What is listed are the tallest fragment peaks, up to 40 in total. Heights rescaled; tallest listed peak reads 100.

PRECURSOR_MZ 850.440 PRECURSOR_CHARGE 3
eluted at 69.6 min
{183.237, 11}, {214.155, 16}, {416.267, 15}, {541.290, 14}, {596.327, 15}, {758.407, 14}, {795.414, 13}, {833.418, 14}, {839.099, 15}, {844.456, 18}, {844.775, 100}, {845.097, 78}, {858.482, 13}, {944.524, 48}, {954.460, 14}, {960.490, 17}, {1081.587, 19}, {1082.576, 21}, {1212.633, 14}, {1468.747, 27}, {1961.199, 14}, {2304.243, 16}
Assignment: QLESEREVLQQQHSVQVDQLR, 90%
Modifications: none; Calculated monoisotopic mass: 2548.2994 Da; Share of listed intensity explained: 63%; Bonds covered: 6 of 20; Source protein: NF-kappa-B essential modulator (Ikbkg, O88522); Precursor neutral mass: 2548.298 Da
Peak annotations: y3 (416.267); y6 (758.407); y8 (944.524); y9 (1081.587); y9^2 (541.290); b10 (1212.633); b12 (1468.747); b16^2 (960.490); y10-H2O^2 (596.327); b8-NH3 (954.460); a2 (214.155); prec-H2O^3 (844.456); prec-NH3^3 (844.775)

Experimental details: The sample originates from Mus musculus. The proteins were cleaved with trypsin. Mass spectrometer: Orbitrap Exploris 480. Fragmentation method: HCD.